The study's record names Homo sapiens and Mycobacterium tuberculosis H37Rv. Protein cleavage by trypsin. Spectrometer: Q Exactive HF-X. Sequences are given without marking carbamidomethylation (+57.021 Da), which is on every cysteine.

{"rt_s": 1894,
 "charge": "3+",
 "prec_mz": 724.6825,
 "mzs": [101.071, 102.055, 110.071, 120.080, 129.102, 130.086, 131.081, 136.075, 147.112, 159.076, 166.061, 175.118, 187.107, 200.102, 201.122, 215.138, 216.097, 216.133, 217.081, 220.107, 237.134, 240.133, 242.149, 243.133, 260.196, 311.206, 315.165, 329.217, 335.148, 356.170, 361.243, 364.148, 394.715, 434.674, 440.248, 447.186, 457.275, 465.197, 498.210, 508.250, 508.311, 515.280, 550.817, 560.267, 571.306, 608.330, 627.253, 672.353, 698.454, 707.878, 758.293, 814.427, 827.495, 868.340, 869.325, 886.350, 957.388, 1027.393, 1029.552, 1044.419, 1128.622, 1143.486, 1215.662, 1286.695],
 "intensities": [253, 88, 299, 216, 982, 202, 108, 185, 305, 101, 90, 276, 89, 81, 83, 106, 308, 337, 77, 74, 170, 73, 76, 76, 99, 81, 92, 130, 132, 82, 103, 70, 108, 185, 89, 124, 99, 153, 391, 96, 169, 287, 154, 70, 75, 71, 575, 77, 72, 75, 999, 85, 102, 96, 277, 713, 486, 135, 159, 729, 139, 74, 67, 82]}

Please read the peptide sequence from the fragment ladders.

Precursor m/z = 724.6825, charge = 3+, neutral mass = 2171.026 Da.

The y series is read from the C-terminus and starts from water plus a proton (19.018):
y1 175.118: +156.100 = R
y2 335.148: +160.030 = C(+57.02)
y3 498.210: +163.062 = Y
y4 627.253: +129.043 = E
y5 758.293: +131.040 = M
y6 886.350: +128.057 = Q
y7 957.388: +71.038 = A
y8 1044.419: +87.031 = S
y9 1143.486: +99.067 = V
Last y ion to MH+: 1028.55 = an unread stretch

b-ion ladder, read starting at the N-terminus, from a single proton (1.007):
b2 216.133: +215.126 = maybe K + S; order not shown
b3 329.217: +113.084 = L/I
b4 457.275: +128.058 = Q
b6 698.454: +241.179 = maybe K + L/I; order not shown
b7 827.495: +129.041 = E
b9 1029.552: +202.057 = maybe D + S; order not shown
b10 1128.622: +99.070 = V
b11 1215.662: +87.040 = S
b12 1286.695: +71.033 = A

Sequence with mass gaps: <215.126>LQ<241.179>E<202.057>VSAQMEYCR. Leu and Ile weigh the same, so both are written L.

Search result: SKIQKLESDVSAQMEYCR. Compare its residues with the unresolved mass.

The gap of 215.126 is SK, calculated 215.127.
The gap of 241.179 is KL, calculated 241.179.
The gap of 202.057 is SD, calculated 202.059.
Total: 2171.035 Da calculated, 2171.026 Da from the precursor.

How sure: very strong, 98%
Peak labels:
y(5): 758.293
y(8): 1044.419
y(6): 886.350
y(4): 627.253
y(7): 957.388
y(3): 498.210
b(2): 216.133
b(9)++: 515.280
y(6)-NH3: 869.325
y(1): 175.118
immonium Q: 101.071
y(6)-H2O++: 434.674
immonium Y: 136.075
b(9): 1029.552
b(10): 1128.622
y(8)-NH3: 1027.393
y(2): 335.148
b(3): 329.217
internal-SA-CO: 131.081
internal-LE-CO: 215.138
b(7): 827.495
internal-SA: 159.076
b(4): 457.275
y(6)-H2O: 868.340
internal-VS: 187.107
b(4)-NH3: 440.248
immonium E: 102.055
b(12): 1286.695
internal-AQ: 200.102
b(3)-H2O: 311.206
internal-ES: 217.081
internal-IQ: 242.149
internal-LE: 243.133
b(13)++: 707.878
y(9): 1143.486
b(6): 698.454
b(11)++: 608.330
b(11): 1215.662